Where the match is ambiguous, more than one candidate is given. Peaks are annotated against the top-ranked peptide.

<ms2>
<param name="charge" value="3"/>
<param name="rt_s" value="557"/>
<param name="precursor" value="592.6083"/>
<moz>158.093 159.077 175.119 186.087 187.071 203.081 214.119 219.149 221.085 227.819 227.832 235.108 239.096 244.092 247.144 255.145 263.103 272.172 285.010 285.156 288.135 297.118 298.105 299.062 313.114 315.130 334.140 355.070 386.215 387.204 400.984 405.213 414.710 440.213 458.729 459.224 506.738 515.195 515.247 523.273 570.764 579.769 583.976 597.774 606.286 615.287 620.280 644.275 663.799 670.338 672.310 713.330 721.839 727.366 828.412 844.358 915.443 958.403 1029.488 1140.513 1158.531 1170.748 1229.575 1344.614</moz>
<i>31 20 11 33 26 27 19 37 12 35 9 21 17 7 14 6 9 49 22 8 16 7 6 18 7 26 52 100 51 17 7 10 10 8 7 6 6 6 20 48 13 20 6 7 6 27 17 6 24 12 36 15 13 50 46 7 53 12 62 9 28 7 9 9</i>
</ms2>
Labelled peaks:
* 175.119 = y1 +R
* 272.172 = y2 +P
* 386.215 = y3 +N
* 523.273 = y4 +H
* 670.338 = y5 +F
* 727.366 = y6 +G
* 828.412 = y7 +T
* 414.710 = y7^2+
* 915.443 = y8 +S
* 1029.488 = y9 +N
* 515.247 = y9^2+
* 1158.531 = y10 +E
* 579.769 = y10^2+
* 1229.575 = y11 +A
* 615.287 = y11^2+
* 672.310 = y12^2+ +N
* 721.839 = y13^2+ +V
* 187.071 = b2 +AD
* 334.140 = b3 +F
* 158.093 = y1-NH3
* 255.145 = y2-NH3
* 506.738 = y9-NH3^2+
* 1140.513 = y10-H2O
* 570.764 = y10-H2O^2+
* 606.286 = y11-H2O^2+
* 663.799 = y12-NH3^2+
* 713.330 = y13-NH3^2+
* 159.077 = a2
* 186.087 = internal NA
* 214.119 = internal VN
* 219.149 = internal FV-CO
* 235.108 = internal DF-CO
* 244.092 = internal EN
* 247.144 = internal FV
* 263.103 = internal DF
* 285.156 = internal VNA
* 297.118 = internal NAE-H2O
* 315.130 = internal NAE
Candidate: ADFVNAENSTGFHNPR - high
Modifications: none | Elemental formula: C76H110N24O26 | Mass error: +0.4 ppm | Explained intensity: 70% | Bond coverage: 14 of 15 | Precursor neutral mass: 1774.803 Da | Order not shown by the fragments: A1-D2

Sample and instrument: Derived from Campylobacter jejuni. Enzyme used for proteolysis: trypsin. Acquired on Orbitrap Exploris 240.